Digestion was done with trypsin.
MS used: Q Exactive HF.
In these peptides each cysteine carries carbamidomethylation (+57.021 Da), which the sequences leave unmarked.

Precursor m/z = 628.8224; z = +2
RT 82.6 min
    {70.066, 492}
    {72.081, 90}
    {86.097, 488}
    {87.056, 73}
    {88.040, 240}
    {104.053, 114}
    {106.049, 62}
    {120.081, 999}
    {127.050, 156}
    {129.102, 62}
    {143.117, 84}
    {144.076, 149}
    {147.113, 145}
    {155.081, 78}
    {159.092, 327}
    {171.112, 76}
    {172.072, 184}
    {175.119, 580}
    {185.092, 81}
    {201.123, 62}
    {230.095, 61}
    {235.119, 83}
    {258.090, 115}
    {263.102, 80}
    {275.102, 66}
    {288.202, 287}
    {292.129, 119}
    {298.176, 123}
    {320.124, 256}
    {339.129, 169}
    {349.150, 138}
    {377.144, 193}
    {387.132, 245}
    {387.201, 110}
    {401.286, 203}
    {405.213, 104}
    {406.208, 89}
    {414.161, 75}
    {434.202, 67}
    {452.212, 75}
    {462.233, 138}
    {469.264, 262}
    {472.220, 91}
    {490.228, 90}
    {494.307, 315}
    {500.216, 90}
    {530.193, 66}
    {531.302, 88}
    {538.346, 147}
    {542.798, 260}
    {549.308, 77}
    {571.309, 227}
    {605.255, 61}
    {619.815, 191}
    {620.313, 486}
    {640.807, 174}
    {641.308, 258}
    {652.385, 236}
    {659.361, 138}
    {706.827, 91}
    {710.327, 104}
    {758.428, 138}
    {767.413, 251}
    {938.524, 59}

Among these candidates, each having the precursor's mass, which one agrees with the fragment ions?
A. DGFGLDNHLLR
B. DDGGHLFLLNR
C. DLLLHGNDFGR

A

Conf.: 0.99
Labelled peaks:
86.097  immonium L/I
87.056  immonium N
88.040  a1
120.081  immonium F
143.117  int GL-CO
171.112  int GL
175.119  y1
288.202  y2
292.129  a3
320.124  b3
349.150  a4
377.144  b4
401.286  y3
462.233  a5
469.264  y8++
472.220  b5-H2O
490.228  b5
538.346  y4
542.798  y9++
571.309  y10++
605.255  b6
619.815  p-H2O++
620.313  p-NH3++
652.385  y5
767.413  y6